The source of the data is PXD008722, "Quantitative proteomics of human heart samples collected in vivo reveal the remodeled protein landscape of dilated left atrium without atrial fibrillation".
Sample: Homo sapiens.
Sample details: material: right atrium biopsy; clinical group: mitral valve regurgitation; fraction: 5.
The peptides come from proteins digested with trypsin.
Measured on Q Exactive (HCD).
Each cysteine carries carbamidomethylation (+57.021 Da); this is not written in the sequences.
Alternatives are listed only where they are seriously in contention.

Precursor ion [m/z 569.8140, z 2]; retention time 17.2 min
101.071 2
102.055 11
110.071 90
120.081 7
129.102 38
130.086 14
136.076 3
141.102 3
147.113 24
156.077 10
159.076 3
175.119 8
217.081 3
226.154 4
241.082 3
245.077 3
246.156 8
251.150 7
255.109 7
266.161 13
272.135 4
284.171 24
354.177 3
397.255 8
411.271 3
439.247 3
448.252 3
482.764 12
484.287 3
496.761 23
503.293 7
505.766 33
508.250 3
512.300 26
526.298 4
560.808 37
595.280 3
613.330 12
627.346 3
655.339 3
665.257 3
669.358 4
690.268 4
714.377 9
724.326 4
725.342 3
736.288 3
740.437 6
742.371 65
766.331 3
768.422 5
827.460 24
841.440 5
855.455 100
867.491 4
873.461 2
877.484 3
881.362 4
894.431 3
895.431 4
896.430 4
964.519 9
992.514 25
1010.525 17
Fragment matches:
855.455 → b7
110.071 → imm H
742.371 → b6
129.102 → y1-H2O
560.808 → p-H2O²⁺
512.300 → y8²⁺
992.514 → b8
284.171 → y2
827.460 → a7
147.113 → y1
496.761 → b8²⁺
130.086 → y1-NH3
266.161 → y2-H2O
613.330 → b5
102.055 → imm E
964.519 → a8
714.377 → a6
397.255 → y3
251.150 → internal LH
503.293 → y8-H2O²⁺
255.109 → b2-NH3
768.422 → y6
272.135 → b2
867.491 → y7
526.298 → y4
354.177 → b3-NH3
655.339 → y5
484.287 → b4
725.342 → b6-NH3
Potential peptides:
#1 DRVLEELHK [firm]
Modified residues: none | Formula: C49H83N15O16 | Cleavages seen: 8 of 8 | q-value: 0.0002 | Precursor neutral mass: 1137.613 Da